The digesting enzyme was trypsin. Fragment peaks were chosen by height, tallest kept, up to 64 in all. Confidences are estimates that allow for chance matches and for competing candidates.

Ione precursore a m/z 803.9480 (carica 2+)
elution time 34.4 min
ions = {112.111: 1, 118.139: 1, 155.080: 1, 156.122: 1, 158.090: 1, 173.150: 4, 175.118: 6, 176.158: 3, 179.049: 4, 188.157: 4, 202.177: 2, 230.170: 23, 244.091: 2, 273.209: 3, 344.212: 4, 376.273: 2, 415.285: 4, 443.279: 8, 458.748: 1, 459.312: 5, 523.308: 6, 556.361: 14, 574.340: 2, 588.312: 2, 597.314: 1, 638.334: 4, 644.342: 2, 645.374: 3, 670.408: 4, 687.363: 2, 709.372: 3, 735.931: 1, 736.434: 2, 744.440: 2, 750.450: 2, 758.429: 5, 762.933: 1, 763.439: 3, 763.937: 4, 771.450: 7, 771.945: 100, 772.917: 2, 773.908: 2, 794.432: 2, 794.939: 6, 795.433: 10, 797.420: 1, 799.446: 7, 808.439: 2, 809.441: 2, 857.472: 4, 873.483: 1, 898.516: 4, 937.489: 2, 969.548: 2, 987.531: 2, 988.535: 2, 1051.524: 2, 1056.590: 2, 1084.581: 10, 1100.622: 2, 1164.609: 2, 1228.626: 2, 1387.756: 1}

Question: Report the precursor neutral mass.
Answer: 1605.881 Da, i.e. (m/z − 1.00728) × 2.

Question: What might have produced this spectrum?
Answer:
- (+229.16)-NVINEVADM(+15.99)K(+229.16)	confident

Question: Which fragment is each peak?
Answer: cleaved tag = 230.170, b1 = 344.212, y1 = 376.273, a2 = 415.285, b2 = 443.279, y2-64 = 459.312, y2 = 523.308, b3 = 556.361, y3-64 = 574.340, y3 = 638.334, y4-64 = 645.374, b4 = 670.408, y4 = 709.372, y5-64 = 744.440, a5 = 771.450, precursor-64(2+) = 771.945, precursor-18(2+) = 794.939, precursor-17(2+) = 795.433, b5 = 799.446, y5 = 808.439, y6-64 = 873.483, b6 = 898.516, y6 = 937.489, b7 = 969.548, y7-64 = 987.531, y7-64 13C = 988.535, y7 = 1051.524, a8 = 1056.590, b8 = 1084.581, y8 = 1164.609

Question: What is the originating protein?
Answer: Brix domain-containing protein (HaLaN_17609, A0A699ZEB5, Haematococcus lacustris), residues 94 to 103 (other genes whose proteins hold it: 1).

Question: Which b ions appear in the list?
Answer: b1, b2, b3, b4, b5, b6, b7 and b8.

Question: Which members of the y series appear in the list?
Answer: y1, y2, y3, y4, y5, y6, y7 and y8.

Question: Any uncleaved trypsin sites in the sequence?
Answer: Zero missed sites.